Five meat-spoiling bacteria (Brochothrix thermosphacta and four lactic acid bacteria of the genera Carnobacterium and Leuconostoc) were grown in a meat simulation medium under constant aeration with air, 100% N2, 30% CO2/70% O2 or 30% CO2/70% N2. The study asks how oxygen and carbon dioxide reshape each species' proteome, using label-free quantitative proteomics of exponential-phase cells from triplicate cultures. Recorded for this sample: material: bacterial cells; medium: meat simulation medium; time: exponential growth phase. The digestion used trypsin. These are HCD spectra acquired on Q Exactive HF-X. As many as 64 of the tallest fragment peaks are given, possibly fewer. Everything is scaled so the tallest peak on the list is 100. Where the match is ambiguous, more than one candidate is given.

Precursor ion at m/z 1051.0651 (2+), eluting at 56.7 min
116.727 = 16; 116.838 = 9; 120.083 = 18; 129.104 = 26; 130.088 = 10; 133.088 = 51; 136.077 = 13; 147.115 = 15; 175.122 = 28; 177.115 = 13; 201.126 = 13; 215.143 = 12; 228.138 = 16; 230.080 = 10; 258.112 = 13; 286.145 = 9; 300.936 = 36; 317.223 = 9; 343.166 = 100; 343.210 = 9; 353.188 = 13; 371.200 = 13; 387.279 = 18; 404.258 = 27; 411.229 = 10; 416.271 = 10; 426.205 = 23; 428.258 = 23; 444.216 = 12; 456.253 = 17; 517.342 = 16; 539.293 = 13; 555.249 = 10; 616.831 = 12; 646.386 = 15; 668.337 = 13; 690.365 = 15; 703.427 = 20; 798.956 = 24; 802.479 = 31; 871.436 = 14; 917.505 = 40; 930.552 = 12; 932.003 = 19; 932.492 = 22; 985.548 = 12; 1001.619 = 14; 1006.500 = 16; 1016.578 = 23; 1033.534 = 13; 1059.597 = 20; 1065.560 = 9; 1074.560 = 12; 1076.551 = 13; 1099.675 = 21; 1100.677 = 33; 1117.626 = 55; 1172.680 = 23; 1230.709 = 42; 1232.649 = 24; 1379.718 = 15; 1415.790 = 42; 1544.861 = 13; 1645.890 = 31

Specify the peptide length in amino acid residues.
20 amino acid residues.

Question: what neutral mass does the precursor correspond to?
The value is 2100.116 Da, the product of (m/z − 1.00728) and 2.

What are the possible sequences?
#1 LNDITEGQLTVDGVEISGLK (99%)

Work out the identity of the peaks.
129.104: y1-H2O, 130.088: y1-NH3, 147.115: y1, 228.138: b2, 286.145: int GVE, 317.223: y3, 343.166: b3, 371.200: int VDGV, 404.258: y4, 428.258: a4, 444.216: int NDIT, 456.253: b4, 517.342: y5, 539.293: b5-H2O, 646.386: y6, 668.337: b6-H2O, 802.479: y8, 871.436: b8, 917.505: y9, 1016.578: y10, 1117.626: y11, 1230.709: y12, 1415.790: y14, 1645.890: y16